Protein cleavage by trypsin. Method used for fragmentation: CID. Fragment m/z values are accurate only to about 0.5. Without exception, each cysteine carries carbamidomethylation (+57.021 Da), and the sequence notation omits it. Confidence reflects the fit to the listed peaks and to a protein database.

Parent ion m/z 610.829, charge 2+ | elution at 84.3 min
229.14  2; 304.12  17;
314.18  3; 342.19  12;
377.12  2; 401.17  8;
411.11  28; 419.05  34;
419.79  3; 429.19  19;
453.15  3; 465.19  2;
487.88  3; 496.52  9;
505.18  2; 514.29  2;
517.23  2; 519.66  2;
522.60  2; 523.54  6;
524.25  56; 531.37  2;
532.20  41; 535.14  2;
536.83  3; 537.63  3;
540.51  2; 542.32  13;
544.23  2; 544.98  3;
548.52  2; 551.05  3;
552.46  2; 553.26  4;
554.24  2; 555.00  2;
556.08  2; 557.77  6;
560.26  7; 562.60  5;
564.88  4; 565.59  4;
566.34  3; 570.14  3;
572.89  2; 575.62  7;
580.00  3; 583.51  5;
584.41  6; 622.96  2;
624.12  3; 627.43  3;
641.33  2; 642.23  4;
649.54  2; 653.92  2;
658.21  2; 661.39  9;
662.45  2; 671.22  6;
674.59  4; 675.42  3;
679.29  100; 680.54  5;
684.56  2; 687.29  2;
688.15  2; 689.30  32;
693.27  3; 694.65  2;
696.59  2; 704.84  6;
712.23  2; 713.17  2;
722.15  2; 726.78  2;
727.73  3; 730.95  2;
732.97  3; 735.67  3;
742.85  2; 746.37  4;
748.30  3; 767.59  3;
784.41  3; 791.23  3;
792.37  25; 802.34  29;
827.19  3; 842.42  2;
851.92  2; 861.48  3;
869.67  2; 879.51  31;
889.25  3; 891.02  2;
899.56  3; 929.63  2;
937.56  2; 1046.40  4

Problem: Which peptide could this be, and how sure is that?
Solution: (fo)-SLLSLFLDER (highly likely)

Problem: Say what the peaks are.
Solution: 679.29 [y5], 524.25 [b5-H2O], 532.20 [y4], 419.05 [y3], 689.30 [b6], 879.51 [y7], 802.34 [b7], 411.11 [b4-H2O], 792.37 [y6], 429.19 [b4], 304.12 [y2], 542.32 [b5], 342.19 [b3], 661.39 [a6], 496.52 [y8 2+], 1046.40 [b9], 314.18 [a3], 861.48 [y7-H2O], 784.41 [b7-H2O], 229.14 [b2]

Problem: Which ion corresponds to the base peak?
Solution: m/z 679.29 represents y5, namely the last 5 residues (FLDER), charge 1+.

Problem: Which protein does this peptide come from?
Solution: Dolichol kinase (Dolk, Q8R2Y3, Mus musculus), residues 386 to 395; the same sequence is also encoded elsewhere (other genes: 1).